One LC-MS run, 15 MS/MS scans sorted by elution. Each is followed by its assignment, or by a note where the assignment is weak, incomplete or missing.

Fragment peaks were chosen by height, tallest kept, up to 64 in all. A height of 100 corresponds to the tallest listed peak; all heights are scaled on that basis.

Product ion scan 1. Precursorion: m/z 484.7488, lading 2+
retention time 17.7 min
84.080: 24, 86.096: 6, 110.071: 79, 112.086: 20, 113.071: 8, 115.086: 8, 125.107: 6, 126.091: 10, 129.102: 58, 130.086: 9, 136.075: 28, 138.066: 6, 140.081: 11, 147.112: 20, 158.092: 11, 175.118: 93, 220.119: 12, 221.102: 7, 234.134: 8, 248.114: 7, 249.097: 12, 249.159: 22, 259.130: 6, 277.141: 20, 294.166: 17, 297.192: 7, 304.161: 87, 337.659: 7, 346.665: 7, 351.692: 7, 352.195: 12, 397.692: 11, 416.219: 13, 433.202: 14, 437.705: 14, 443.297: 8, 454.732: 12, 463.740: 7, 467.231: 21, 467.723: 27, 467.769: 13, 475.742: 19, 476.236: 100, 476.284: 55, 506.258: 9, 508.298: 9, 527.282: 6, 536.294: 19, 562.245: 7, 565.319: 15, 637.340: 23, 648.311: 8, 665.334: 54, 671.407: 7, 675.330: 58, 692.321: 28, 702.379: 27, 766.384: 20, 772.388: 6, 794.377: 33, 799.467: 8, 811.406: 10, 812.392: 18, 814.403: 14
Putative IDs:
- HRLEEER (confidence 99%)
PTMs: none | Precursor mass error: -0.5 ppm | Cleavages seen: 6 of 6 | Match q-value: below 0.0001 | Order not shown by the fragments: none
Peak assignments: L/I immonium (86.096); H immonium (110.071); R-NH3 immonium (112.086); y1-NH3 (158.092); y1 (175.118); b2-NH3 (277.141); b2 (294.166); y2 (304.161); b6++ (397.692); y6++ (416.219); y3 (433.202); precursor-H2O++ (475.742); precursor-NH3++ (476.236); a4 (508.298); b4 (536.294); y4 (562.245); a5 (637.340); b5-NH3 (648.311); b5 (665.334); y5 (675.330); a6 (766.384); b6 (794.377); y6-NH3 (814.403)

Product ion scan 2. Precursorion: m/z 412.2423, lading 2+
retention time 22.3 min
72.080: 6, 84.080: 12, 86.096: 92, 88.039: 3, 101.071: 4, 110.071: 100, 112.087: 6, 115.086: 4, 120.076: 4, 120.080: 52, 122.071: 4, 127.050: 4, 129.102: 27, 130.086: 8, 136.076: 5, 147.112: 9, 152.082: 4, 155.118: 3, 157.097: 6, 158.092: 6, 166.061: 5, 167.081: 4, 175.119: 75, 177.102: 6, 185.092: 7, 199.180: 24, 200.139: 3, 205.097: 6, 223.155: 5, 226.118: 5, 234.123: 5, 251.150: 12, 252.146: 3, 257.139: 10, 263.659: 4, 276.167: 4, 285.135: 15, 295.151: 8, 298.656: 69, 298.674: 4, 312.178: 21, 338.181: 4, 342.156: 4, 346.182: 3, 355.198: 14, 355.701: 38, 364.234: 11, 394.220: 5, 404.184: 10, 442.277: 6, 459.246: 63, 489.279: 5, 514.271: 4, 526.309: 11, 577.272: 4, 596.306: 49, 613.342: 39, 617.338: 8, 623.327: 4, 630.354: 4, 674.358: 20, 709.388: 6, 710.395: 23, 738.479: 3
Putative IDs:
- IPSLHTR (confidence 90%)
PTMs: none | Precursor mass error: -1.4 ppm | Cleavages seen: 5 of 6 | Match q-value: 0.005 | Order not shown by the fragments: L4-H5
Peak assignments: L/I immonium (86.096); H immonium (110.071); R-NH3 immonium (112.087); int PS-CO (157.097); y1-NH3 (158.092); int PS-H2O (167.081); y1 (175.119); int PS (185.092); int LH-CO (223.155); int LH (251.150); y4++ (263.659); y2 (276.167); int SLH (338.181); y6++ (355.701); y4 (526.309); y5 (613.342); y6 (710.395)

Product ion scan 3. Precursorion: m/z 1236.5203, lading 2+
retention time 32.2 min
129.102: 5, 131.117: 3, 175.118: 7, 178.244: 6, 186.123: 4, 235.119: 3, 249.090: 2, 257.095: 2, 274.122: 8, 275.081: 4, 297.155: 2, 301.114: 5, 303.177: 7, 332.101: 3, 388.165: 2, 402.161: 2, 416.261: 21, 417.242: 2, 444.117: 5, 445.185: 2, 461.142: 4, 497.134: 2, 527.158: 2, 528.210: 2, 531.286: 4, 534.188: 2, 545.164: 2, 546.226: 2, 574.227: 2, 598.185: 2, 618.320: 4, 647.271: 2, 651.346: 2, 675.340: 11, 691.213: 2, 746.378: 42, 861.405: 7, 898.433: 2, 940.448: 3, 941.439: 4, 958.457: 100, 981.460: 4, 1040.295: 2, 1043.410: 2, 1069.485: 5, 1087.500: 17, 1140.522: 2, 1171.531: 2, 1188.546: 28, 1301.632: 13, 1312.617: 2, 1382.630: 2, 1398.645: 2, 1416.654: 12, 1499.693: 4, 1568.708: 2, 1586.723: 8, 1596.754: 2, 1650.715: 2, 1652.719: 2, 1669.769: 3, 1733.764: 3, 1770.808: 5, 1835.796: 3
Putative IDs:
- IC(+57.02)NGETM(+15.99)SM(+15.99)DLTEPDAGSDLQR (confidence 99%)
PTMs: carbamidomethylation on C2, oxidation on M7 and oxidation on M9 | Precursor mass error: +0.4 ppm | Cleavages seen: 18 of 21 | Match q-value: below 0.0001 | Order not shown by the fragments: I1-C2, T6-M7, S8-M9
Peak assignments: y1 (175.118); int TM(+15.99) (249.090); b2 (274.122); int C(+57.02)N (275.081); int NGE (301.114); y2 (303.177); int C(+57.02)NG (332.101); b3 (388.165); int NGET (402.161); y3 (416.261); b4 (445.185); int C(+57.02)NGE (461.142); int M(+15.99)SM(+15.99)D (497.134); y4 (531.286); b5 (574.227); y5 (618.320); y6 (675.340); y7 (746.378); y8 (861.405); y9-H2O (940.448); y9-NH3 (941.439); y9 (958.457); y10-H2O (1069.485); y10 (1087.500); y11-NH3 (1171.531); y11 (1188.546); y12 (1301.632); y13-H2O (1398.645); y13 (1416.654); y14-CH4SO (1499.693); y15-CH4SO (1586.723); y15 (1650.715); y16-CH4SO (1733.764)

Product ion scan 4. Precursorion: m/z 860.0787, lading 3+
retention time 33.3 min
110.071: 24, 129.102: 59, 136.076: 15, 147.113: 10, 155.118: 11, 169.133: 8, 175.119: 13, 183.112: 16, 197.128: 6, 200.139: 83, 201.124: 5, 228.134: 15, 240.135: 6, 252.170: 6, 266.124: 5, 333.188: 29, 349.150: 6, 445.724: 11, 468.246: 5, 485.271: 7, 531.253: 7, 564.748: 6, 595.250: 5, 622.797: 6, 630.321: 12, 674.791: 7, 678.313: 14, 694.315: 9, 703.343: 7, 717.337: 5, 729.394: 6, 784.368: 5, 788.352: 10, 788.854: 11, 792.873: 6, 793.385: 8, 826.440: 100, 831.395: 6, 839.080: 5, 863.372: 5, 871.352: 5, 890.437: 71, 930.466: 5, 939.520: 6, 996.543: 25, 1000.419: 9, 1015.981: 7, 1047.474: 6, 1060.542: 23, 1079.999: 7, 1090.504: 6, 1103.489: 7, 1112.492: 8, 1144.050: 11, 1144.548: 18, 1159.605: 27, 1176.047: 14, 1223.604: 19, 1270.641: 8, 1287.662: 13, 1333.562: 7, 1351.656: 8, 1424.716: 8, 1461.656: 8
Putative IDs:
- NIKETC(+57.02)ALC(+57.02)HQYGIPVVM(+15.99)DSAR (confidence 99%)
PTMs: carbamidomethylation on C6, carbamidomethylation on C9 and oxidation on M18 | Precursor mass error: +0.2 ppm | Cleavages seen: 14 of 21 | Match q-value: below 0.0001 | Order not shown by the fragments: N1-I2, K3-E4, T5-L8, M18-D19, S20-A21
Peak assignments: H immonium (110.071); Y immonium (136.076); int PV-CO (169.133); y1 (175.119); int PV (197.128); a2 (200.139); b2 (228.134); int HQ (266.124); y3 (333.188); int QYG (349.150); y8++ (445.724); b4-NH3 (468.246); b4 (485.271); y5-CH4SO (531.253); y5 (595.250); y6-CH4SO (630.321); b11++ (678.313); y6 (694.315); y20+++ (784.368); b13++ (788.352); b13++ isotope (788.854); y7 (793.385); y8-CH4SO (826.440); y8 (890.437); b8 (930.466); y9-CH4SO (939.520); y10-CH4SO (996.543); y18++ (1047.474); y10 (1060.542); b9 (1090.504); y19-NH3++ (1103.489); y20-CH4SO++ (1144.050); y20-CH4SO++ isotope (1144.548); y11-CH4SO (1159.605); y20++ (1176.047); y11 (1223.604); y12-CH4SO (1287.662); y12 (1351.656); y13-CH4SO (1424.716)

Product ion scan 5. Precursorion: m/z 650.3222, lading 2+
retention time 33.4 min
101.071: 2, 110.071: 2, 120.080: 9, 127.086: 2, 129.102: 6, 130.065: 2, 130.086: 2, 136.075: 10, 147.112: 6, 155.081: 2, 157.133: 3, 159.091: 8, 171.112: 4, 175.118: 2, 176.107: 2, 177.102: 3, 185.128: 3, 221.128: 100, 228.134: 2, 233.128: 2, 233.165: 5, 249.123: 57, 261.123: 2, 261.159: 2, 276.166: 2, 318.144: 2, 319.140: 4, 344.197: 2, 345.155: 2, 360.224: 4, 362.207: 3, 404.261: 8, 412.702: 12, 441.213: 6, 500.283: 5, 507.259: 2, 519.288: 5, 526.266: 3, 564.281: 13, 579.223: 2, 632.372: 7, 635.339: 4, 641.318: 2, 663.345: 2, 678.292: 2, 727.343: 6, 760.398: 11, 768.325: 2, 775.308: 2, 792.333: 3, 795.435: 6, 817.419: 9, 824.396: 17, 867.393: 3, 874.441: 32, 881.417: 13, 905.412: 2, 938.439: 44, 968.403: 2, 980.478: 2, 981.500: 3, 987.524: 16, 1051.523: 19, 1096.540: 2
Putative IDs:
- TFLGGPYGM(+15.99)NVK (confidence 99%)
PTMs: oxidation on M9 | Precursor mass error: -2.4 ppm | Cleavages seen: 9 of 11 | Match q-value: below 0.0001 | Order not shown by the fragments: T1-F2, N10-V11
Peak assignments: F immonium (120.080); int GP-CO (127.086); y1-H2O (129.102); y1-NH3 (130.086); Y immonium (136.075); y1 (147.112); int GP (155.081); int LG (171.112); a2 (221.128); int LGG (228.134); int PY-CO (233.128); int FL-CO (233.165); b2 (249.123); int PY (261.123); int FL (261.159); int GPY (318.144); b3-H2O (344.197); y3 (360.224); b3 (362.207); y7++ (412.702); y8++ (441.213); y5-CH4SO (500.283); y4 (507.259); y10++ (526.266); y5 (564.281); int PYGM(+15.99)N (579.223); precursor-H2O++ (641.318); y6-CH4SO (663.345); int PYGM(+15.99)NV (678.292); y6 (727.343); y7-CH4SO (760.398); y8-CH4SO (817.419); y7 (824.396); y9-CH4SO (874.441); y8 (881.417); y9 (938.439); y10-CH4SO (987.524); y10 (1051.523)
Further peaks fit a co-eluting peptide: GM(+15.99)KEEVYDWYLDTRK (3+), giving y3 (404.261); y4 (519.288); y5 (632.372); y6 (795.435); b8 (968.403); y8 (1096.540)

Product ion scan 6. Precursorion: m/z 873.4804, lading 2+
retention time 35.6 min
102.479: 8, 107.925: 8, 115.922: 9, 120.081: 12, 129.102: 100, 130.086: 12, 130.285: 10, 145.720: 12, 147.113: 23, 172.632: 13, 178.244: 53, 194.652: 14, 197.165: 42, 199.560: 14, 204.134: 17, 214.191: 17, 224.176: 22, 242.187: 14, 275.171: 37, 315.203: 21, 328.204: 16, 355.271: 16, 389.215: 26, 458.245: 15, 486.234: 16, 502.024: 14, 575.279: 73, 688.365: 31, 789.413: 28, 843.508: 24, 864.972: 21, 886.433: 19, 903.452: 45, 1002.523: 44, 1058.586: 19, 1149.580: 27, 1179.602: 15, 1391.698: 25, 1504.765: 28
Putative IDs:
- KILGNAFVNTIGENAGK (confidence 99%)
PTMs: none | Precursor mass error: -0.5 ppm | Cleavages seen: 12 of 16 | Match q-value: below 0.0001 | Order not shown by the fragments: K1-I2, G4-A6, G12-E13
Peak assignments: F immonium (120.081); y1-H2O (129.102); y1-NH3 (130.086); y1 (147.113); y2 (204.134); a2 (214.191); b2-H2O (224.176); b2 (242.187); y3 (275.171); b3 (355.271); y4 (389.215); y6 (575.279); y7 (688.365); y8 (789.413); b8 (843.508); precursor-NH3++ (864.972); y9-NH3 (886.433); y9 (903.452); y10 (1002.523); y11 (1149.580); y14 (1391.698); y15 (1504.765)

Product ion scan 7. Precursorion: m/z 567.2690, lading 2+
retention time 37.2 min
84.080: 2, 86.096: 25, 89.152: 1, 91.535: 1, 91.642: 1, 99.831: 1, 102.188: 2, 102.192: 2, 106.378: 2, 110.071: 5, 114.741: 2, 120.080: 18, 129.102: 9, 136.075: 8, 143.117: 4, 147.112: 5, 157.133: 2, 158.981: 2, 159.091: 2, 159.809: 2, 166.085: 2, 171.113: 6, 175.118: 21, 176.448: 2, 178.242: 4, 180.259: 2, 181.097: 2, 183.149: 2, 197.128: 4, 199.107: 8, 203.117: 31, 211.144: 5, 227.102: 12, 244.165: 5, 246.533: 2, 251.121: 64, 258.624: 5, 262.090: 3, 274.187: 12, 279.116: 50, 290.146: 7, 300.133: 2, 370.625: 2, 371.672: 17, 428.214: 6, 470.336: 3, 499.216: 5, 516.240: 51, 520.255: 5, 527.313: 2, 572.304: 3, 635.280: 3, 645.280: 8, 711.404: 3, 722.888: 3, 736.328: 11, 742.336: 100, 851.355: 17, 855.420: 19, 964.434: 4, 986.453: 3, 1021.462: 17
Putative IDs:
- FMLPEPEDR (confidence 99%)
PTMs: none | Precursor mass error: +1.0 ppm | Cleavages seen: 7 of 8 | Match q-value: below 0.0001 | Order not shown by the fragments: P6-E7
Peak assignments: L/I immonium (86.096); F immonium (120.080); y1 (175.118); int LP-CO (183.149); int PE-CO (199.107); int LP (211.144); int PE (227.102); a2 (251.121); y4++ (258.624); b2 (279.116); y2 (290.146); y6++ (371.672); y7++ (428.214); y4-NH3 (499.216); y4 (516.240); y5 (645.280); y6 (742.336); y7 (855.420); y8 (986.453)
Further peaks fit a co-eluting peptide: LGLDTDMDVR (2+), giving b2 (171.113); y2 (274.187); y4 (520.255); y5 (635.280); y6 (736.328); y7 (851.355); y8 (964.434); y9 (1021.462)

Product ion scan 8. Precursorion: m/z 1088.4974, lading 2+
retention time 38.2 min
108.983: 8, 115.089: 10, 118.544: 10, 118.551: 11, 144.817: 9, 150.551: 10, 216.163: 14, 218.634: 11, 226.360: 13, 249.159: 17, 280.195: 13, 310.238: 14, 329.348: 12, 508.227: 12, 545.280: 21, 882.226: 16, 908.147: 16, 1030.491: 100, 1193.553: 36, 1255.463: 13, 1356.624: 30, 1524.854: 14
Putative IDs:
- YLGSDGNLYYPTGTEGQANR (confidence 60%)
Peak assignments: a2 (249.159); y5 (545.280); y10 (1030.491); y11 (1193.553); y12 (1356.624)

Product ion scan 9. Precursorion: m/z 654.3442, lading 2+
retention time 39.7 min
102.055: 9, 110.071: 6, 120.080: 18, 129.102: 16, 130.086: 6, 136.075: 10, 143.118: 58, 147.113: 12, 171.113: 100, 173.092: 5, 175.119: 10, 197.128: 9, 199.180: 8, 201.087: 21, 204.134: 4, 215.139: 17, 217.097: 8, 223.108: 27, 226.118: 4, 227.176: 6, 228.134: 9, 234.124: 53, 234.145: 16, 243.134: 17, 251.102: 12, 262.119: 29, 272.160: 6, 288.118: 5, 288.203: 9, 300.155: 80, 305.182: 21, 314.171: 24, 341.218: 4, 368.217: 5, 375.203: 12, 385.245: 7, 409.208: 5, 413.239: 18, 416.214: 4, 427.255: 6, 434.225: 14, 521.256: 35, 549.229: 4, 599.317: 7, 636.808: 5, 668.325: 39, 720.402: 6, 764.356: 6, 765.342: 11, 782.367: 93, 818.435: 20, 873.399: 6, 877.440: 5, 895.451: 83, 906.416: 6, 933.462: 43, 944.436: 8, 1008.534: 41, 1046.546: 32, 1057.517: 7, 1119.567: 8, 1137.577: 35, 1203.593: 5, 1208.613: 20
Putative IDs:
- VAELLNFSEASK (confidence 99%)
PTMs: none | Precursor mass error: -2.3 ppm | Cleavages seen: 11 of 11 | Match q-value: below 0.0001 | Order not shown by the fragments: none
Peak assignments: E immonium (102.055); F immonium (120.080); y1-H2O (129.102); y1-NH3 (130.086); a2 (143.118); y1 (147.113); b2 (171.113); int AE-CO (173.092); int LL-CO (199.180); int AE (201.087); int EL-CO (215.139); int LL (227.176); int LN (228.134); int NF-CO (234.124); y2 (234.145); int EL (243.134); int NF (262.119); a3 (272.160); int SEA (288.118); b3 (300.155); y3 (305.182); int AEL (314.171); int LLN (341.218); int LNF (375.203); a4 (385.245); b4 (413.239); y4-H2O (416.214); int AELL (427.255); y4 (434.225); y5 (521.256); y6 (668.325); y7-H2O (764.356); y7-NH3 (765.342); y7 (782.367); y8-H2O (877.440); y8 (895.451); y9 (1008.534); b10-NH3 (1057.517); y10-H2O (1119.567); y10 (1137.577); y11 (1208.613)

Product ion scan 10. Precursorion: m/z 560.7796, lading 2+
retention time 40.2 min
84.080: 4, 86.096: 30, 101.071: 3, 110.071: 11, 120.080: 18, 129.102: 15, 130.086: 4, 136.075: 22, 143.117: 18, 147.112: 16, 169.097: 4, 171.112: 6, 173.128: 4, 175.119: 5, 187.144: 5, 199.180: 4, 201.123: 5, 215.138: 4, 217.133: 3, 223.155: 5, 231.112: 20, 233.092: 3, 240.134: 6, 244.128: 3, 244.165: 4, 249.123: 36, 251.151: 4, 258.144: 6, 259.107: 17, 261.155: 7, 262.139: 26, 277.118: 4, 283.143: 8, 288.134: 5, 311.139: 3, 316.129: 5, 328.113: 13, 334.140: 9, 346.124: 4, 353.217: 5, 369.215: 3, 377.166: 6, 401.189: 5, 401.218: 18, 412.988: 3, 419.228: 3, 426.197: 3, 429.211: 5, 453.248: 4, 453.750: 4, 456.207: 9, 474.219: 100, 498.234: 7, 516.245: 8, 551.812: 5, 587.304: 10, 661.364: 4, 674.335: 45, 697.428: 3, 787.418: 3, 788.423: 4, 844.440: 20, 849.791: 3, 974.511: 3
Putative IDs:
- EFGISIPDDK (confidence 99%)
PTMs: none | Precursor mass error: -0.1 ppm | Cleavages seen: 8 of 9 | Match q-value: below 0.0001 | Order not shown by the fragments: E1-F2
Peak assignments: K-NH3 immonium (84.080); L/I immonium (86.096); F immonium (120.080); y1-H2O (129.102); y1-NH3 (130.086); int GI-CO (143.117); y1 (147.112); int GI (171.112); int IS-CO (173.128); int IS (201.123); int GIS-H2O (240.134); y2-H2O (244.128); a2 (249.123); int GIS (258.144); b2-H2O (259.107); y2 (262.139); b2 (277.118); b3-H2O (316.129); int PDD (328.113); b3 (334.140); y3 (377.166); b4-H2O (429.211); y4-H2O (456.207); y4 (474.219); b5-H2O (516.245); y5 (587.304); y6 (674.335); y7 (787.418); y8 (844.440)

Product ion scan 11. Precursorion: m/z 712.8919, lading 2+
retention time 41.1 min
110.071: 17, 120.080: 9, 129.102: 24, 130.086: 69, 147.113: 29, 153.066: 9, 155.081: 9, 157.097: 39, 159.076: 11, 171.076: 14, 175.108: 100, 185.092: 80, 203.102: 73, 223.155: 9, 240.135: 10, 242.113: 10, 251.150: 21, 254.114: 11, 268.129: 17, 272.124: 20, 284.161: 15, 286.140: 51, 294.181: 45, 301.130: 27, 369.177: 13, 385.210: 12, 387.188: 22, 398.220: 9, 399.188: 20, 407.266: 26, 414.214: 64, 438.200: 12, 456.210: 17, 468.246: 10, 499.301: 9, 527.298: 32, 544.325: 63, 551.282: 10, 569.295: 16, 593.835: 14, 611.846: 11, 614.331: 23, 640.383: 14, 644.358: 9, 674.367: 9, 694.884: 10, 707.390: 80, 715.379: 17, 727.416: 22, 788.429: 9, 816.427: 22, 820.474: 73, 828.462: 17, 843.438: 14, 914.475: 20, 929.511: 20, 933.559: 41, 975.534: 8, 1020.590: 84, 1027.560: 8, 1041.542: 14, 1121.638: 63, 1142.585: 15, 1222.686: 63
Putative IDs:
- TTTTSLIYHIFK (confidence 99%)
PTMs: none | Precursor mass error: -1.3 ppm | Cleavages seen: 10 of 11 | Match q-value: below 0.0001 | Order not shown by the fragments: none
Peak assignments: H immonium (110.071); F immonium (120.080); y1-H2O (129.102); y1-NH3 (130.086); y1 (147.113); a2 (175.108); b2-H2O (185.092); b2 (203.102); int HI-CO (223.155); int HI (251.150); b3-H2O (286.140); y2 (294.181); int YH (301.130); b4-H2O (387.188); int HIF (398.220); y3 (407.266); int IYH (414.214); y4-NH3 (527.298); y4 (544.325); y10++ (611.846); y5 (707.390); y6 (820.474); y7 (933.559); y8 (1020.590); y9 (1121.638); y10 (1222.686)

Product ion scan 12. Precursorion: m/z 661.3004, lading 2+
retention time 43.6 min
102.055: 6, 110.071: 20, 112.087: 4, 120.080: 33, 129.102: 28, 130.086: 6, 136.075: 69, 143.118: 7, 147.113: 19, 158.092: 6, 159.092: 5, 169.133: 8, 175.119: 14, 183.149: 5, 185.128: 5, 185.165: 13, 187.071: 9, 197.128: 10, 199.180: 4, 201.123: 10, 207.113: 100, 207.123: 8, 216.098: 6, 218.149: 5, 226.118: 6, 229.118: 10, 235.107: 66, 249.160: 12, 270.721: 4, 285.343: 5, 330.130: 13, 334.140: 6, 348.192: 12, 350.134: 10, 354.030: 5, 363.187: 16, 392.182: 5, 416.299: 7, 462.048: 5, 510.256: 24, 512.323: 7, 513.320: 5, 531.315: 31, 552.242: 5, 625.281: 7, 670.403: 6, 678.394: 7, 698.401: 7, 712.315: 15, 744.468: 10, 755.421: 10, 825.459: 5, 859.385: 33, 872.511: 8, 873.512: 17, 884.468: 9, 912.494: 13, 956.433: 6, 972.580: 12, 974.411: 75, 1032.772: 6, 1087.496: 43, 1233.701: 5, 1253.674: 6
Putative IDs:
- AYIDFSDFSEK (confidence 99%)
PTMs: none | Precursor mass error: -0.9 ppm | Cleavages seen: 8 of 10 | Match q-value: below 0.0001 | Order not shown by the fragments: A1-Y2, S9-E10
Peak assignments: E immonium (102.055); F immonium (120.080); y1-H2O (129.102); y1-NH3 (130.086); Y immonium (136.075); y1 (147.113); int ID-CO (201.123); a2 (207.113); int ID (229.118); b2 (235.107); b3 (348.192); int DFS (350.134); y3 (363.187); int YID (392.182); y4 (510.256); y5 (625.281); y6 (712.315); y7 (859.385); y8 (974.411); y9 (1087.496)
Further peaks fit a co-eluting peptide: RIELWGEGQSFFDIKR (3+), giving y1 (175.119); y3 (416.299); b4 (512.323); y5 (678.394); b5 (698.401); b6 (755.421); y6 (825.459); b7 (884.468); y7 (912.494)

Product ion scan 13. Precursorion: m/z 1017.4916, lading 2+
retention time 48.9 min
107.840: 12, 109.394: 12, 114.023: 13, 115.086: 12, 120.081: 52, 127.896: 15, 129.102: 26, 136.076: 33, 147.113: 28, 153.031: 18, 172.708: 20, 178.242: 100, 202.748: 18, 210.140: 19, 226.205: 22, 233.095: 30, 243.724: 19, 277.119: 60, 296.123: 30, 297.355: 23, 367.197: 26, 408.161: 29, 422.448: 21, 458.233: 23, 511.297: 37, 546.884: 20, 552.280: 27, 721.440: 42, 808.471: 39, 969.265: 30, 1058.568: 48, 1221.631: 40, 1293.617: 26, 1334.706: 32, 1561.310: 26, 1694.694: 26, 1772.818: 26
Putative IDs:
- EMFEYLYSYSPLHNLK (confidence 99%)
PTMs: none | Precursor mass error: +4.0 ppm | Cleavages seen: 8 of 15 | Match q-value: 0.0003 | Order not shown by the fragments: E1-F3, E4-Y5, S8-Y9, P11-L12, H13-L15
Peak assignments: F immonium (120.081); y1-H2O (129.102); Y immonium (136.076); y1 (147.113); a2 (233.095); b3 (408.161); y4 (511.297); y6 (721.440); y7 (808.471); y9 (1058.568); y10 (1221.631); y11 (1334.706)

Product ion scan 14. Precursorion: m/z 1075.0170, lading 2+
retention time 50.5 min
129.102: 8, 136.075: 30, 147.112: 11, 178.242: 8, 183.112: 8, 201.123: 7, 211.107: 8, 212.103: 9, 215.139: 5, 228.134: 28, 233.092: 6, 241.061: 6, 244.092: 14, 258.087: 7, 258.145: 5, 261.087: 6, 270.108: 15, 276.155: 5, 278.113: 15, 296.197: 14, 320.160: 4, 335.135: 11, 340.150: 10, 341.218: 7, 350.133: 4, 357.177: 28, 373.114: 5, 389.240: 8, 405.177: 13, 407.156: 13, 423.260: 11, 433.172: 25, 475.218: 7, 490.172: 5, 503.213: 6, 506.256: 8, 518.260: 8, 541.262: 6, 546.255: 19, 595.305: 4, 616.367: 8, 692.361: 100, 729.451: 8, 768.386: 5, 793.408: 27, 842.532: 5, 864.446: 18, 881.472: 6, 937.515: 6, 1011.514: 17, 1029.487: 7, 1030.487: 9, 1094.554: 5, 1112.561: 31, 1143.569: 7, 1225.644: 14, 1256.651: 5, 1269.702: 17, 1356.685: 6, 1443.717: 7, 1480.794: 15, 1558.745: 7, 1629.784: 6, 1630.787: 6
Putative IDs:
- LNEYADSMITFATPGDYIK (confidence 90%)
PTMs: none | Precursor mass error: +5.1 ppm | Cleavages seen: 15 of 18 | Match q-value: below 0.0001 | Order not shown by the fragments: L1-N2, G15-D16, Y17-I18
Peak assignments: y1-H2O (129.102); Y immonium (136.075); y1 (147.112); b2-NH3 (211.107); int IT (215.139); b2 (228.134); int NE (244.092); int PGD (270.108); int TFA (320.160); b3-NH3 (340.150); int YAD (350.133); b3 (357.177); int NEY (407.156); y3 (423.260); int PGDY (433.172); b4-NH3 (503.213); y9++ (506.256); int PGDYI (546.255); y5 (595.305); y6 (692.361); y7 (793.408); y8 (864.446); y9 (1011.514); y10-H2O (1094.554); y10 (1112.561); y11 (1225.644); y12 (1356.685); y13 (1443.717); y14 (1558.745); y15 (1629.784); y15 isotope (1630.787)

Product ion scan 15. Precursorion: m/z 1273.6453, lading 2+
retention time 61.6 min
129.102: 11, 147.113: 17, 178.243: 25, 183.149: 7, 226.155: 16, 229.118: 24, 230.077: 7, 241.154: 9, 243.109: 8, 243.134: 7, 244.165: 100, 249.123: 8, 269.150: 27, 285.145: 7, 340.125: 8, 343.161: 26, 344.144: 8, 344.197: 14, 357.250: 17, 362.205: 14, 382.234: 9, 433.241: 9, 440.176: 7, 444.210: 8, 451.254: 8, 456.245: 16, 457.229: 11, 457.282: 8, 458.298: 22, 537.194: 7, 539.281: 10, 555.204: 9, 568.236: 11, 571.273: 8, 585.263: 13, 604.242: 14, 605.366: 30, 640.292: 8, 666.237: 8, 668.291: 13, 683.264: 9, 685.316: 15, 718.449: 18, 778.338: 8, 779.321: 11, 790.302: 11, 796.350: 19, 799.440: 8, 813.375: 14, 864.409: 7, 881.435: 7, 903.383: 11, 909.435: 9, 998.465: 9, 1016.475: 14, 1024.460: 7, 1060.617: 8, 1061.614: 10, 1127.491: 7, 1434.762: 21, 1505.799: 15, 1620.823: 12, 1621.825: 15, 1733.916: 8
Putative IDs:
- LDLDNNQLDAC(+57.02)TINDILFTIPK (confidence 99%)
PTMs: carbamidomethylation on C11 | Precursor mass error: +1.0 ppm | Cleavages seen: 14 of 21 | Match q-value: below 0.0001 | Order not shown by the fragments: L1-D2, L3-D4, C11-I16
Peak assignments: y1-H2O (129.102); y1 (147.113); y2-H2O (226.155); b2 (229.118); int DN (230.077); int NQ (243.109); y2 (244.165); int FT (249.123); int LDN (343.161); int DLD (344.144); int LFT-H2O (344.197); y3 (357.250); int LFT (362.205); int TIND (444.210); int INDI (456.245); b4 (457.229); y4 (458.298); b5 (571.273); y5 (605.366); b6-NH3 (668.291); b6 (685.316); y6 (718.449); b7-NH3 (796.350); b7 (813.375); b8-NH3 (909.435); b9-NH3 (1024.460); y12 (1434.762); y13 (1505.799); y14 (1620.823); y14 isotope (1621.825); y15 (1733.916)

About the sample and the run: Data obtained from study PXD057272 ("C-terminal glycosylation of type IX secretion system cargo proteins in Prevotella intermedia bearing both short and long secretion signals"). Derived from Prevotella intermedia ATCC 25611 = DSM 20706. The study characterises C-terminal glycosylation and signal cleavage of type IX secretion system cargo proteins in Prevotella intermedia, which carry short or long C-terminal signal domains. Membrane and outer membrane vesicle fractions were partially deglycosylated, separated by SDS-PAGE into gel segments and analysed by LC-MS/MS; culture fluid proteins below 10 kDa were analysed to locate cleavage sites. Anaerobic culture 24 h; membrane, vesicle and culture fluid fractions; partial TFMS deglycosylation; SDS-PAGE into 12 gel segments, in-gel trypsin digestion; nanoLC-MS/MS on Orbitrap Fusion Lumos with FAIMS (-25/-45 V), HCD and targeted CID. Digestion of the proteins employed trypsin. MS/MS acquired on Orbitrap Fusion Lumos.